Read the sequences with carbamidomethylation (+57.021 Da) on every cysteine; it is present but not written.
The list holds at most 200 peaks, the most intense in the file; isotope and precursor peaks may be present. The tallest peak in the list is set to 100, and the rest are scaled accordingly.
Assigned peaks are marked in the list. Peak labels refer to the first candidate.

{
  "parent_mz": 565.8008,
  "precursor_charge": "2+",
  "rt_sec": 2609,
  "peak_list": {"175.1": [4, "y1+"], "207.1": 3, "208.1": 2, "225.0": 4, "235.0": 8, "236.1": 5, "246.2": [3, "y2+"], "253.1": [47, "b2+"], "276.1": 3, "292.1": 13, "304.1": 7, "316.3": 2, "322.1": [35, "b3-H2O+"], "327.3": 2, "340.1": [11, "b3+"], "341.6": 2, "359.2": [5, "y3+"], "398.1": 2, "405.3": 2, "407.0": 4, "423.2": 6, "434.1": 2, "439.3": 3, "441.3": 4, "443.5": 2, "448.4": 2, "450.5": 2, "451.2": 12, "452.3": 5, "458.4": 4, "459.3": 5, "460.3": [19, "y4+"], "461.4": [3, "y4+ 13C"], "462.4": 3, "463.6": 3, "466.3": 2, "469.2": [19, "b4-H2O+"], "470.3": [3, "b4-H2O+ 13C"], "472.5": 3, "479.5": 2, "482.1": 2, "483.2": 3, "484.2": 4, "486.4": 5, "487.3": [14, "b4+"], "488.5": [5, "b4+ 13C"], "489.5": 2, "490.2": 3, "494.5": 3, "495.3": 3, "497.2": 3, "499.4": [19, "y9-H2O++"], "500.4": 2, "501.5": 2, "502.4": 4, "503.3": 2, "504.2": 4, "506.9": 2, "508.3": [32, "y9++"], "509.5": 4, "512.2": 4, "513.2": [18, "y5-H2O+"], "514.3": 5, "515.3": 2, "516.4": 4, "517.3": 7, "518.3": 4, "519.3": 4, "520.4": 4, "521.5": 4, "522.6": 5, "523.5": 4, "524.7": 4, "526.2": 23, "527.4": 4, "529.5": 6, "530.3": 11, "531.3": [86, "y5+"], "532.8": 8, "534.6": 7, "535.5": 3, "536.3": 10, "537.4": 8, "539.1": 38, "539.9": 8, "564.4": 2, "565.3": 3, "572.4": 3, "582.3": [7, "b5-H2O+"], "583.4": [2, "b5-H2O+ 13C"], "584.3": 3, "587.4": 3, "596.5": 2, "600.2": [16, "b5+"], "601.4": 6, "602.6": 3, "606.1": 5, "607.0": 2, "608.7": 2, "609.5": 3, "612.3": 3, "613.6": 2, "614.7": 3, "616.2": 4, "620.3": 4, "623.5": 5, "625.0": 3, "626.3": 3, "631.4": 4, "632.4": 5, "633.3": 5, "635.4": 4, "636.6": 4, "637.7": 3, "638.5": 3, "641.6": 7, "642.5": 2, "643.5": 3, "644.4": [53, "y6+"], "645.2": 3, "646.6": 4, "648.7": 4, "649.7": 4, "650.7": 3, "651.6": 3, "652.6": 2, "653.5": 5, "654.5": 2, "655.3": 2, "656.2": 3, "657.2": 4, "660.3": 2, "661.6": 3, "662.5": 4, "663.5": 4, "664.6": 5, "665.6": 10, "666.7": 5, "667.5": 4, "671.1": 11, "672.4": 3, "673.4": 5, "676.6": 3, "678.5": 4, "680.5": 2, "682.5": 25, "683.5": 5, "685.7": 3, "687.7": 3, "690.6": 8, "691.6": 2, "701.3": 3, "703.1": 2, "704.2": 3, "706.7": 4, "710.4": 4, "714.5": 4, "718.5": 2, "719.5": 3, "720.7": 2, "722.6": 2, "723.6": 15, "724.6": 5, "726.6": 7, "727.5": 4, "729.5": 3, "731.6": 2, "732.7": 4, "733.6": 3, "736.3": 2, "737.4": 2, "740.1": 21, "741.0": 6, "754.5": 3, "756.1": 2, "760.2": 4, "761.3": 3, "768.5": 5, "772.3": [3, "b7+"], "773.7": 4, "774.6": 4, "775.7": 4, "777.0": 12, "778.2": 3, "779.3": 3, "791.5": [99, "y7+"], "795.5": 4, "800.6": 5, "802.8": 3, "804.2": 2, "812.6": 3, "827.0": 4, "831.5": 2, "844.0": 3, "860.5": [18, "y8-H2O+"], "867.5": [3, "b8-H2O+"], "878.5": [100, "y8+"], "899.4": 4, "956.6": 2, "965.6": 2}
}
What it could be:
#1 DHSFIATIAR, secure, 99%
Modified residues: none | Formula: C50H79N15O15 | Precursor error: -0.8 ppm | Explained intensity: 44% | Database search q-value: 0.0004 | Organism: Rattus norvegicus | Neutral mass: 1129.587 Da | Order not shown by the fragments: none

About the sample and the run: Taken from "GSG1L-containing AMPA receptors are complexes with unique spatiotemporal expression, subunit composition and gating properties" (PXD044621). Taxon: Rattus norvegicus. The sample: material: brain membranes; extract: affinity purified protein complexes, in-gel tryptic digest. Enzyme used for proteolysis: trypsin. The peptides were measured on LTQ Orbitrap Elite. Expect fragment mass errors of up to 0.5 m/z.